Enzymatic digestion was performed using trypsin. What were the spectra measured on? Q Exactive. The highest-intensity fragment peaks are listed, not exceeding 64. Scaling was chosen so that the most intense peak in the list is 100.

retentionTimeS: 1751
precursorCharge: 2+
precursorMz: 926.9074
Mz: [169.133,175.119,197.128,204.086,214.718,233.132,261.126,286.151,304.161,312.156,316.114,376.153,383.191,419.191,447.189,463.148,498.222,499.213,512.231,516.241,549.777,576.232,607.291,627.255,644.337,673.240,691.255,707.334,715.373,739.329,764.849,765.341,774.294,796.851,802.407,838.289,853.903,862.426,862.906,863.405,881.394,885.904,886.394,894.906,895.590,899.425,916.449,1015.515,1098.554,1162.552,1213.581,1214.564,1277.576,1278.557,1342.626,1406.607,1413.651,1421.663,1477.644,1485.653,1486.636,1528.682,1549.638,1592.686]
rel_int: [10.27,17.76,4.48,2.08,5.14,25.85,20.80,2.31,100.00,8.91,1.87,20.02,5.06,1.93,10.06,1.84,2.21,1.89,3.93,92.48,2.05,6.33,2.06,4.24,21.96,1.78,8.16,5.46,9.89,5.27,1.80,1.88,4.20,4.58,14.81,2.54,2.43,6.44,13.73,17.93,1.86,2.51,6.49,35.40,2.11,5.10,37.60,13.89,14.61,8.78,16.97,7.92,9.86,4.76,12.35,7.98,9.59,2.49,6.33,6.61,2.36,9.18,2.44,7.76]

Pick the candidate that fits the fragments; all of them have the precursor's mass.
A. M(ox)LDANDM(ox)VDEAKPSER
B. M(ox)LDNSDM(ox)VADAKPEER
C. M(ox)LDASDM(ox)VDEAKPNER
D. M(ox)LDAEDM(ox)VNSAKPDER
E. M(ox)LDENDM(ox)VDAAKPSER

D, sequence M(ox)LDAEDM(ox)VNSAKPDER.

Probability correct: 99%
Peak identities:
mz,ion
175.119,y1
304.161,y2
419.191,y3
516.241,y4
644.337,y5
715.373,y6
802.407,y7
916.449,y8
1015.515,y9
1162.552,y10
1277.576,y11
1406.607,y12
1477.644,y13
739.329,y13^2
1592.686,y14
796.851,y14^2
261.126,b2
376.153,b3
447.189,b4
576.232,b5
691.255,b6
838.289,b7
1549.638,b14
286.151,y2-18
498.222,y4-18
499.213,y4-17
899.425,y8-17
1098.554,y10-64
1213.581,y11-64
1342.626,y12-64
1413.651,y13-64
707.334,y13-64^2
1528.682,y14-64
764.849,y14-64^2
197.128,b2-64
312.156,b3-64
383.191,b4-64
512.231,b5-64
673.240,b6-18
774.294,b7-64
1485.653,b14-64
233.132,a2
894.906,prec-64^2
316.114,internal-DAE
463.148,internal-AEDM(ox)